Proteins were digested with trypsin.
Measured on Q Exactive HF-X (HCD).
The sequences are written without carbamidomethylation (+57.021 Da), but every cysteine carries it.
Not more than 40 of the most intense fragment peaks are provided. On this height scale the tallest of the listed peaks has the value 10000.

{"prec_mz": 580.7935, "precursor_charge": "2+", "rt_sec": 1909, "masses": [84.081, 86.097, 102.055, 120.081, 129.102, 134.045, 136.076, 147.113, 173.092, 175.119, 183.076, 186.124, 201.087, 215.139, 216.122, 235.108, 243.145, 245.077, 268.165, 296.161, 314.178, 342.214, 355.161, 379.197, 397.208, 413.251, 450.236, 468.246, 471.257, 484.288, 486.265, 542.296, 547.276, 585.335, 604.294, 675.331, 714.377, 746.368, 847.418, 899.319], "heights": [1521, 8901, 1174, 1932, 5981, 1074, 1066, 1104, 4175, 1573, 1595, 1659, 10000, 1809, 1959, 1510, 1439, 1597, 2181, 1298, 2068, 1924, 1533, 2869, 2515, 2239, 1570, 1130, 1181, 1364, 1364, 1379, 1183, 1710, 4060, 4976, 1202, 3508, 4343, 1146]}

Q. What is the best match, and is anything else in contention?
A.
1. EAITAAGGKVED: high

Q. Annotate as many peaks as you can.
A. imm K-NH3 84.081, imm L/I 86.097, a1 102.055, y1 134.045, a2 173.092, b2-H2O 183.076, internal GK 186.124, b2 201.087, internal IT 215.139, internal GGK 243.145, y2-H2O 245.077, b3-H2O 296.161, internal GGKV 342.214, b4-H2O 397.208, b5-H2O 468.246, y5 547.276, y6 604.294, y7 675.331, y8 746.368, y9 847.418

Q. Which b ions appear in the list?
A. b2.